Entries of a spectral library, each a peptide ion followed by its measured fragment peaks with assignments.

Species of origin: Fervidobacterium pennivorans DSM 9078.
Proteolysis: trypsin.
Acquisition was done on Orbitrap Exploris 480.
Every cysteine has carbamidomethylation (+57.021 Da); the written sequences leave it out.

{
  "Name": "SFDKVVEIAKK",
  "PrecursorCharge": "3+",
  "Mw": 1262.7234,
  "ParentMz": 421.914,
  "moz": [120.080,129.102,130.086,136.075,147.112,157.133,158.091,175.118,181.060,183.148,185.128,199.071,199.180,200.138,201.123,207.112,213.086,216.097,219.133,226.118,226.552,229.118,235.107,244.129,271.176,275.208,286.149,288.202,299.170,328.111,337.709,342.201,343.195,346.241,351.201,381.222,390.716,399.235,401.286,405.247,420.196,429.244,455.297,459.327,500.278,515.317,530.327,559.279,564.349,577.293,588.366,597.336,618.307,625.327,629.396,658.428,687.435,708.369,726.378,727.369,731.391,740.429,786.502,920.485],
  "intensity": [27,100,10,51,27,16,7,43,11,6,7,8,7,12,9,61,10,34,14,19,35,9,6,13,10,11,7,33,15,6,6,5,7,13,48,7,7,11,50,20,8,9,25,11,10,10,31,7,11,13,12,27,8,33,65,12,15,9,10,7,7,14,15,6],
  "ion": ["F immonium","y1-18","y1-17","","y1","","","","","","","","","","","a2","","","","","","","b2","","","y2","","","","","","int. VEI","int. DKV","y3","","","","","","","","","","y4","","y9(2+)","","b5-18","","b5","y5","","","","","","y6","","","","","","y7",""]
}
Match probability: 99%

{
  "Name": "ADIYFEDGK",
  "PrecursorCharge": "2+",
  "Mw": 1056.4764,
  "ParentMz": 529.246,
  "moz": [120.081,129.102,130.086,136.075,141.066,147.113,159.077,171.150,173.128,175.119,183.112,185.165,186.087,186.124,187.071,199.145,200.140,201.123,204.134,213.159,215.139,226.532,226.564,228.134,239.150,240.133,243.134,244.165,267.149,283.142,300.155,319.161,324.192,327.203,342.204,354.220,358.182,394.734,448.202,450.251,501.287,509.780,511.275,519.300,519.794,545.342,550.306,559.314,573.278,595.272,615.851,652.307,660.366,669.331,758.336,765.390,782.414,788.462,799.441,815.478,853.489,881.483,917.506,1018.552],
  "intensity": [40,99,14,46,11,29,9,7,8,28,8,54,6,7,8,8,18,16,12,30,11,14,36,18,8,15,36,41,8,13,8,12,8,36,15,7,8,12,11,11,8,38,6,8,11,21,9,37,9,22,20,8,26,100,26,8,48,23,14,54,9,20,14,43],
  "ion": ["F immonium","y1-18","y1-17","Y immonium","","y1","a2","","","","","","","y2-18","b2","","","","y2","","","","","","","","","","","","b3","y3","","","","","","","y4","","","","","","","","","","","y5","","","","","y6","","","","","","","","",""]
}
Match probability: 99%